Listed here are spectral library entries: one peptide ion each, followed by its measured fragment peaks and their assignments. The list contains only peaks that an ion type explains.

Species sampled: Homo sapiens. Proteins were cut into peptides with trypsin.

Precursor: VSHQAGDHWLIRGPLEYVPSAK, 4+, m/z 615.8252
147.113 75 y(1)
159.092 57 imm. W
159.113 14 a(2)
187.108 30 b(2)
201.123 30 y(2)-17
218.150 22 y(2)
353.158 12 internal SHQ
402.235 67 y(4)
523.266 11 b(5)
719.369 54 b(19)^3
890.452 12 b(16)-17^2
898.964 36 b(16)^2
1442.839 82 y(13)
1628.929 54 y(14)
1796.919 15 b(16)
1959.982 65 b(17)
2009.061 13 y(18)
2274.176 100 y(20)
2343.202 14 y(21)-18
2361.206 55 y(21)
Confidence: 0.99

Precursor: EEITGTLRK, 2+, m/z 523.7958
147.113 22 y(1)
231.098 21 a(2)
241.082 16 b(2)-18
259.093 35 b(2)
354.167 4 b(3)-18
394.755 7 y(7)^2
450.269 3 y(8)-18^2
455.215 6 b(4)-18
517.345 5 y(4)
574.368 45 y(5)
658.395 7 y(6)-17
675.416 100 y(6)
788.505 38 y(7)
Confidence: 0.99

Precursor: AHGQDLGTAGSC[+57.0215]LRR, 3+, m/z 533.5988
175.119 7 y(1)
181.108 10 a(2)
186.088 1 internal GQ
195.088 2 internal HG
209.103 26 b(2)
266.125 3 b(3)
509.207 1 b(5)
674.340 2 y(5)-17
679.318 1 b(7)
731.360 5 y(6)-17
764.379 2 y(14)^2
802.392 4 y(7)-17
903.444 1 y(8)-17
960.461 4 y(9)-17
977.493 4 y(9)
1090.577 20 y(10)
1205.606 7 y(11)
1316.646 3 y(12)-17
1333.663 8 y(12)
1372.667 7 y(13)-18
1390.683 100 y(13)
1510.714 2 y(14)-17
1527.743 32 y(14)
1598.770 8 p
Confidence: 0.99